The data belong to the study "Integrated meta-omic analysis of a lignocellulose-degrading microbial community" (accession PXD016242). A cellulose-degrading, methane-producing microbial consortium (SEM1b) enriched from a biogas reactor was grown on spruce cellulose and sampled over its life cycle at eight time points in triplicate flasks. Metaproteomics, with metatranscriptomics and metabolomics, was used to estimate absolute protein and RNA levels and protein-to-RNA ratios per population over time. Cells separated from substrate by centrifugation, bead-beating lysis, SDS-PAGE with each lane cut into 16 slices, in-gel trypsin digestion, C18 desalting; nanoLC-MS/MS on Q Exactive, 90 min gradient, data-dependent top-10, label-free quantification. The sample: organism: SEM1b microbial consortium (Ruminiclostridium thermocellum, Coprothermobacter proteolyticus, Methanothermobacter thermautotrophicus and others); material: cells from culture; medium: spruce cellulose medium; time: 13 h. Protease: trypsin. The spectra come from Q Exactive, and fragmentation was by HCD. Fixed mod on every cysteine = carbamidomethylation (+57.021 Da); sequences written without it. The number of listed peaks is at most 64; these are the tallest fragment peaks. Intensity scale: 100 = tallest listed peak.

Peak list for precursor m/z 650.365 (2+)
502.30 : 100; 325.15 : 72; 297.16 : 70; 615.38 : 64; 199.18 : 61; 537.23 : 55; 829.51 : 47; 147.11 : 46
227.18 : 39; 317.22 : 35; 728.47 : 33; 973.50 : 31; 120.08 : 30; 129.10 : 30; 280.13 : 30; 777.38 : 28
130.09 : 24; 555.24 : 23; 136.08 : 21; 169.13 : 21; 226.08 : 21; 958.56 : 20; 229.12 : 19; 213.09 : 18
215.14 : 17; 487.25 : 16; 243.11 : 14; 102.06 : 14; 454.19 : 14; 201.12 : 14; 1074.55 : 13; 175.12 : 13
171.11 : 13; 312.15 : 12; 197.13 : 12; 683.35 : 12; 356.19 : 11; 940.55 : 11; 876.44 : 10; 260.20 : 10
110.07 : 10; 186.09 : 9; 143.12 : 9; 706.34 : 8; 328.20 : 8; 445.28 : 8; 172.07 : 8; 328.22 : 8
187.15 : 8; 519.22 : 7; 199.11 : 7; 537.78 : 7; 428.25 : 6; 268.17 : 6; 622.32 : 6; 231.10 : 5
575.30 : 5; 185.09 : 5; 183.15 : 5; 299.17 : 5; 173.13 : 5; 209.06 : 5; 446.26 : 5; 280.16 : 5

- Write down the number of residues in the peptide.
  Peptide length = 12 residues.

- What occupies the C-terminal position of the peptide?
  Lysine [K].

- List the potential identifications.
  QNVETLIGQGIK, 0.99

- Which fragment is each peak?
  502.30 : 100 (y5); 325.15 : 72 (b3-NH3); 297.16 : 70 (unassigned); 615.38 : 64 (y6); 199.18 : 61 (internal-LI-CO); 537.23 : 55 (unassigned); 829.51 : 47 (y8); 147.11 : 46 (y1)
227.18 : 39 (internal-LI); 317.22 : 35 (y3); 728.47 : 33 (y7); 973.50 : 31 (unassigned); 120.08 : 30 (unassigned); 129.10 : 30 (y1-H2O); 280.13 : 30 (unassigned); 777.38 : 28 (unassigned)
130.09 : 24 (y1-NH3); 555.24 : 23 (b5-NH3); 136.08 : 21 (unassigned); 169.13 : 21 (unassigned); 226.08 : 21 (b2-NH3); 958.56 : 20 (y9); 229.12 : 19 (internal-VE); 213.09 : 18 (internal-ET-H2O)
215.14 : 17 (internal-TL); 487.25 : 16 (unassigned); 243.11 : 14 (b2); 102.06 : 14 (Imm-E); 454.19 : 14 (b4-NH3); 201.12 : 14 (internal-VE-CO); 1074.55 : 13 (unassigned); 175.12 : 13 (unassigned)
171.11 : 13 (internal-IG); 312.15 : 12 (unassigned); 197.13 : 12 (internal-TL-H2O); 683.35 : 12 (unassigned); 356.19 : 11 (internal-IGQG); 940.55 : 11 (y9-H2O); 876.44 : 10 (unassigned); 260.20 : 10 (y2)
110.07 : 10 (unassigned); 186.09 : 9 (internal-GQ); 143.12 : 9 (internal-IG-CO); 706.34 : 8 (unassigned); 328.20 : 8 (unassigned); 445.28 : 8 (y4); 172.07 : 8 (unassigned); 328.22 : 8 (internal-TLI)
187.15 : 8 (internal-TL-CO); 519.22 : 7 (unassigned); 199.11 : 7 (unassigned); 537.78 : 7 (unassigned); 428.25 : 6 (y4-NH3); 268.17 : 6 (unassigned); 622.32 : 6 (unassigned); 231.10 : 5 (internal-ET)
575.30 : 5 (unassigned); 185.09 : 5 (unassigned); 183.15 : 5 (unassigned); 299.17 : 5 (internal-IGQ); 173.13 : 5 (unassigned); 209.06 : 5 (unassigned); 446.26 : 5 (unassigned); 280.16 : 5 (unassigned)

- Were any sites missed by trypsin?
  No missed cleavages.